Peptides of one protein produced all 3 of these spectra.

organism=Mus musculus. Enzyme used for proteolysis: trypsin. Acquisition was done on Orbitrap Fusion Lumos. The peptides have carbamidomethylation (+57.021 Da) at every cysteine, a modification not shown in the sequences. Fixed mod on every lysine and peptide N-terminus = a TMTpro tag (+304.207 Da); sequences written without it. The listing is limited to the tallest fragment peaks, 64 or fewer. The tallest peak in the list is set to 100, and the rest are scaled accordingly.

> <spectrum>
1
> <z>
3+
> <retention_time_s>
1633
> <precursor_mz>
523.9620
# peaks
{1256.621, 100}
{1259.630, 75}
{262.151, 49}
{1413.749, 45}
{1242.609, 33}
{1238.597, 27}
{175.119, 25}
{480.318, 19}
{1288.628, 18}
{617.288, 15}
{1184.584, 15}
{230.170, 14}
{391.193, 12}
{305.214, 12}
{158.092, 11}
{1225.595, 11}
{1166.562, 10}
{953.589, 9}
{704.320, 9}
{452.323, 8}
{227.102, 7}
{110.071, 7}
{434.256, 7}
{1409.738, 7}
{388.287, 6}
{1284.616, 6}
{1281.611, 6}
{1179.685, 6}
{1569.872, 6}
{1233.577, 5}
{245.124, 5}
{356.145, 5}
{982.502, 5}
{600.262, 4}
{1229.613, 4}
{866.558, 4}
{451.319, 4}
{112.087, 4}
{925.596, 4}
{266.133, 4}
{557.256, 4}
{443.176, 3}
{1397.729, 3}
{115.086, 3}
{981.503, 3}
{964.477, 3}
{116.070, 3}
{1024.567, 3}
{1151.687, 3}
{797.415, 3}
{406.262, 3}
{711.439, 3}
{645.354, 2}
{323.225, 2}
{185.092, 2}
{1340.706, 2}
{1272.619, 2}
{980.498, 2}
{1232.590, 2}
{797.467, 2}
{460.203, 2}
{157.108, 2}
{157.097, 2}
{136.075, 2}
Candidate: EKSPEESR (prob. 99%)
Explained peaks: 175.119: y1, 262.151: y2, 391.193: y3, 617.288: y5, 704.320: y6, 434.256: b1, 866.558: b2, 953.589: b3, 1179.685: b5, 157.108: y1-H2O, 158.092: y1-NH3, 245.124: y2-NH3, 600.262: y5-NH3, 406.262: a1, 925.596: a3, 1151.687: a5, 1569.872: precursor, 356.145: int. PEE, 443.176: int. SPEE, 112.087: Imm-R-NH3, 305.214: cleaved tag

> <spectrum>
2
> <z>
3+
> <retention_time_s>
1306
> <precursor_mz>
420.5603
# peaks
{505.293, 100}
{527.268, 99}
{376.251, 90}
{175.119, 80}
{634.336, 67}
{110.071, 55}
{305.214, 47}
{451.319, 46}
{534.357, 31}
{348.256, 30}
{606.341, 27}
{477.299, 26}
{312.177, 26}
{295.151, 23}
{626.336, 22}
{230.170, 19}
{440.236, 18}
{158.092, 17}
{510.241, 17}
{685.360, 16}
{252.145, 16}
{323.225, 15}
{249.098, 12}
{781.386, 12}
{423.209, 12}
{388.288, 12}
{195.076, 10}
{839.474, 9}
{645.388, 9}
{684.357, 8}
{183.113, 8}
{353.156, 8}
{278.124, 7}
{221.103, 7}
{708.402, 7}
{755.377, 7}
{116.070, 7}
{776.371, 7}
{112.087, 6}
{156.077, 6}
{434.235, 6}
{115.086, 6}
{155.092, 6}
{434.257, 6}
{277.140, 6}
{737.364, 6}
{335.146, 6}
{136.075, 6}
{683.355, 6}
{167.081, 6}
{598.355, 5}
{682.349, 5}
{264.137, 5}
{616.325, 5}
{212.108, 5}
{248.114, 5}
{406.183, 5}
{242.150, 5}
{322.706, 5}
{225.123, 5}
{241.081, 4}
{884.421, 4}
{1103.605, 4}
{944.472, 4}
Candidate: AEEVSQHR (prob. 99%)
Explained peaks: 175.119: y1, 312.177: y2, 440.236: y3, 527.268: y4, 264.137: y4 2+, 626.336: y5, 755.377: y6, 884.421: y7, 376.251: b1, 505.293: b2, 634.336: b3, 158.092: y1-NH3, 295.151: y2-NH3, 423.209: y3-NH3, 212.108: y3-NH3 2+, 510.241: y4-NH3, 737.364: y6-H2O, 616.325: b3-H2O, 348.256: a1, 477.299: a2, 606.341: a3, 335.146: int. SQH-H2O, 353.156: int. SQH, 110.071: Imm-H, 112.087: Imm-R-NH3, 305.214: cleaved tag

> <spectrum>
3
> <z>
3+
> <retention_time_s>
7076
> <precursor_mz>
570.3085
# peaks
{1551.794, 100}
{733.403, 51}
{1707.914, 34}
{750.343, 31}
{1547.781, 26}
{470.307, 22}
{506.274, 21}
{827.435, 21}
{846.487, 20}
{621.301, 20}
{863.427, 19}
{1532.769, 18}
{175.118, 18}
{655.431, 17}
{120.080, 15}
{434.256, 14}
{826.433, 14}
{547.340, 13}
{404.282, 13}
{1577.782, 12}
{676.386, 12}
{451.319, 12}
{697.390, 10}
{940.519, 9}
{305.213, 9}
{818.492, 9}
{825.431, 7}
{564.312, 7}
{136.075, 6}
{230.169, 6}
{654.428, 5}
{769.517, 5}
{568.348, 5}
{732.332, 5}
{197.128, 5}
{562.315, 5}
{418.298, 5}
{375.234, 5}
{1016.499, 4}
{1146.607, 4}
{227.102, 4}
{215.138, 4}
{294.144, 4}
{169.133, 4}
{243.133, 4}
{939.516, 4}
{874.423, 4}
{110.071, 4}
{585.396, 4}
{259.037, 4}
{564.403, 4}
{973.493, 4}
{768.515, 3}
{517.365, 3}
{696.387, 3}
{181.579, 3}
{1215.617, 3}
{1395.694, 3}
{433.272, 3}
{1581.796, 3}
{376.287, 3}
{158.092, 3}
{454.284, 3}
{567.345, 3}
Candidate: ELEGLLEDMSIR (prob. 99%)
Explained peaks: 175.118: y1, 375.234: y3, 506.274: y4, 621.301: y5, 750.343: y6, 863.427: y7, 434.256: b1, 547.340: b2, 676.386: b3, 733.403: b4, 846.487: b5, 158.092: y1-NH3, 732.332: y6-H2O, 1016.499: y9-NH3, 818.492: a5, 305.213: cleaved tag
Likely co-fragmented peptide: VYEELLAIPVVR (3+, m/z 569.01): 470.307: y4, 567.345: b2, 654.428: y6, 696.387: b3, 825.431: b4

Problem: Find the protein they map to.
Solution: Transport and Golgi organization protein 1 homolog (Mia3, Q8BI84).